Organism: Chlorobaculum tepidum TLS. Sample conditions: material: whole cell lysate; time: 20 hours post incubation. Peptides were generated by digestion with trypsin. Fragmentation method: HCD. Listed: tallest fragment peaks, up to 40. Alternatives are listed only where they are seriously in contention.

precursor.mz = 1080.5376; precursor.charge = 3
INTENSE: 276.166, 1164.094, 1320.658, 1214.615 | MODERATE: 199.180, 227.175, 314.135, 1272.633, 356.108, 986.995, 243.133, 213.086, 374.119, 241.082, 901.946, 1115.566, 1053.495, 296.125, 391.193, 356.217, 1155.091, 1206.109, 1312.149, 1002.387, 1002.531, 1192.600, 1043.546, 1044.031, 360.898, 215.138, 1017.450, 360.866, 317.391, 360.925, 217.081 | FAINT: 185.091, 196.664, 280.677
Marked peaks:
185.091	int. DP-CO
199.180	a2
213.086	int. DP
215.138	int. LE-CO
217.081	int. DT
227.175	b2
243.133	int. LE
276.166	y2
296.125	int. PDT-H2O
314.135	int. PDT
356.108	int. EED-H2O
356.217	b3
374.119	int. EED
391.193	y3
901.946	y16++
986.995	y18++
1043.546	y19++
1115.566	y21++
1155.091	y22-H2O++
1164.094	y22++
1206.109	y23-NH3++
1214.615	y23++
1312.149	y25-NH3++
1320.658	y25++
Peptide: ILEEDPDTPGSLGIAISEAIEQAVERDDTR (prob. 0.90)
Molecular formula: C136H223N37O54
Calculated monoisotopic mass: 3238.5841 Da
Precursor mass error: +2.1 ppm
Share of listed intensity explained: 82%
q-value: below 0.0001
Taxon: Chlorobaculum tepidum
Observed mass: 3238.591 Da
Order taken from the database: E4-D5, P6-D7, G10-S11, G13-I14, A15-D27, T29-R30